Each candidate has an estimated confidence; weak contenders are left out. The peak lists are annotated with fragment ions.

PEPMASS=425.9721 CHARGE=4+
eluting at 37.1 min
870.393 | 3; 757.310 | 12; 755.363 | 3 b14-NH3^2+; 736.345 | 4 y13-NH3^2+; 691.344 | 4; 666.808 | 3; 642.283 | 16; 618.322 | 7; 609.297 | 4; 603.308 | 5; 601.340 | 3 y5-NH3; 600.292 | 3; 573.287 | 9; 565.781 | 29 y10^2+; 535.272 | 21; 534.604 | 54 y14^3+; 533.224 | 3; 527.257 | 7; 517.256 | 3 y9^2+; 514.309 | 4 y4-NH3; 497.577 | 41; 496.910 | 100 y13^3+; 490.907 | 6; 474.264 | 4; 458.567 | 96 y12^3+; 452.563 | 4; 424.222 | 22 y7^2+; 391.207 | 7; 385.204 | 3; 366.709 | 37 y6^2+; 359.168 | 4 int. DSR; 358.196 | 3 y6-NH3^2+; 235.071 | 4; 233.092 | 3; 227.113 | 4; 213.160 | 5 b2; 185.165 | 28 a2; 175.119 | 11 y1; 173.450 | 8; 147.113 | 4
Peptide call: VIDSRPADDNSSIRR, probability 99%
Molecular formula: C68H117N25O26 | Calculated mass: 1699.8602 Da | Explained intensity: 68% | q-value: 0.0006 | Neutral mass: 1699.859 Da | Order not shown by the fragments: S4-R5, A7-D8, N10-R14

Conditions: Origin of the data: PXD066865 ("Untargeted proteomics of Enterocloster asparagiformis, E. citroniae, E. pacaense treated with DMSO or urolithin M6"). Experimental condition: material: cell lysate; treatment: vehicle (DMSO); time: 4 h. Enzymatic digestion was performed using trypsin. Instrument for these spectra: Orbitrap Fusion.